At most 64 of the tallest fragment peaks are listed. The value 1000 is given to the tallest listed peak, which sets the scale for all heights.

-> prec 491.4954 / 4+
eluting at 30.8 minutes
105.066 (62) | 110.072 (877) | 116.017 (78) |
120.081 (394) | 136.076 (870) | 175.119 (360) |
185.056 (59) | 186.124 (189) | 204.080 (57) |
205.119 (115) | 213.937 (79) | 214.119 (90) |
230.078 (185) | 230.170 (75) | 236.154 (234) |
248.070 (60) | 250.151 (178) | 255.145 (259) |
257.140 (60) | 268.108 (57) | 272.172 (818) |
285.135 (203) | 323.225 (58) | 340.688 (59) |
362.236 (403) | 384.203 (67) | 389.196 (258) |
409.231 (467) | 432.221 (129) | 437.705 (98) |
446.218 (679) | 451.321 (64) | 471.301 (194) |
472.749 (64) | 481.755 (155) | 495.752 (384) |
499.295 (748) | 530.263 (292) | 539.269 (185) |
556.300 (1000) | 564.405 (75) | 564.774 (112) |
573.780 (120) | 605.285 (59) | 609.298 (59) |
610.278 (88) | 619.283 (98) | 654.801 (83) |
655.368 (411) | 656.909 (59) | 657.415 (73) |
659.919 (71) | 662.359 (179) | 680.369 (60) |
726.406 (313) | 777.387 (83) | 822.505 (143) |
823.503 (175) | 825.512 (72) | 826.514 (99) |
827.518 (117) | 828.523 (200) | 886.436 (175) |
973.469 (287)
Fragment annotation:
m/z 175.12: y1+ +R
m/z 272.17: y2+ +P
m/z 409.23: y3+ +H
m/z 205.12: y3++
m/z 556.30: y4+ +F
m/z 655.37: y5+ +V
m/z 726.41: y6+ +A
m/z 886.44: y7+ +C[Carbamidomethyl]
m/z 973.47: y8+ +S
m/z 362.24: b1+ +[TMTpro]-G
m/z 499.30: b2+ +H
m/z 250.15: b2++
m/z 662.36: b3+ +Y
m/z 777.39: b4+ +N[Deamidated]
m/z 389.20: b4++
m/z 446.22: b5++ +N
m/z 495.75: b6++ +V
m/z 539.27: b7++ +S
m/z 619.28: b8++ +C[Carbamidomethyl]
m/z 654.80: b9++ +A
m/z 255.15: y2-NH3+
m/z 437.71: b5-NH3++
m/z 530.26: b7-H2O++
m/z 610.28: b8-H2O++
m/z 471.30: a2+
m/z 186.12: internal NV-CO
m/z 214.12: internal NV
m/z 230.08: internal N[Deamidated]N
m/z 248.07: internal SC[Carbamidomethyl]
m/z 257.14: internal FH-CO
m/z 285.14: internal FH
m/z 384.20: internal VFH
m/z 110.07: imm H
m/z 120.08: imm F
m/z 136.08: imm Y
Hits: {"[TMTpro]-GHYN[Deamidated]NVSC[Carbamidomethyl]AVFHPR": 0.98}
Molecular formula: C80[13C]7H128N24[15N]2O24S
Theoretical neutral mass: 1961.9491 Da
Precursor error: +1.7 ppm
Explained intensity: 80%
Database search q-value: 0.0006
Protein: Coatomer subunit alpha (COPA, P53621)
Protein positions: 247-260
Protein's organism: Homo sapiens
Measured neutral mass: 1961.952 Da

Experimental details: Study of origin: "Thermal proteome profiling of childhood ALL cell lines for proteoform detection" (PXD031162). organism=Homo sapiens. Protease: trypsin. Precursors were fragmented using HCD; instrument: Q Exactive HF.